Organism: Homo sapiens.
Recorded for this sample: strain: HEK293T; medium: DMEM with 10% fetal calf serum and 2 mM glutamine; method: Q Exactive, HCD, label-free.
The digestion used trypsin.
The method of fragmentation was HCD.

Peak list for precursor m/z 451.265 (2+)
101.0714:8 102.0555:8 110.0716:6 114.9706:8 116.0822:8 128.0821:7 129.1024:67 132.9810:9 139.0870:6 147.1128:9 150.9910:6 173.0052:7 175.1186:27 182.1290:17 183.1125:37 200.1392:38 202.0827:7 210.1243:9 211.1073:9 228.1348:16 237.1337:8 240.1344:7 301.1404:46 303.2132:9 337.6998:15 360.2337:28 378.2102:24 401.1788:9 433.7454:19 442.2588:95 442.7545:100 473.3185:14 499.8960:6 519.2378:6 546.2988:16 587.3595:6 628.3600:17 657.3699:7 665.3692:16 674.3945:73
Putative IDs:
1) QVSNIGRK (confident, 99%)
PTMs: none
Monoisotopic mass: 900.5141 Da
Share of listed intensity explained: 64%
Bonds covered: 6 of 7
Protein match: Probable ATP-dependent RNA helicase DDX41 (DDX41, Q9UJV9)
Location: 605-612
Observed mass: 900.515 Da
Residues whose order the peaks leave open: Q1-V2
Assigned peaks: 147.11 -> y1; 303.21 -> y2; 360.23 -> y3; 473.32 -> y4; 587.36 -> y5; 674.39 -> y6; 337.70 -> y6++; 228.13 -> b2; 378.21 -> b7++; 129.10 -> y1-H2O; 657.37 -> y6-NH3; 210.12 -> b2-H2O; 211.11 -> b2-NH3; 101.07 -> a1; 200.14 -> a2; 442.26 -> p-H2O++; 442.75 -> p-NH3++; 202.08 -> int(SN)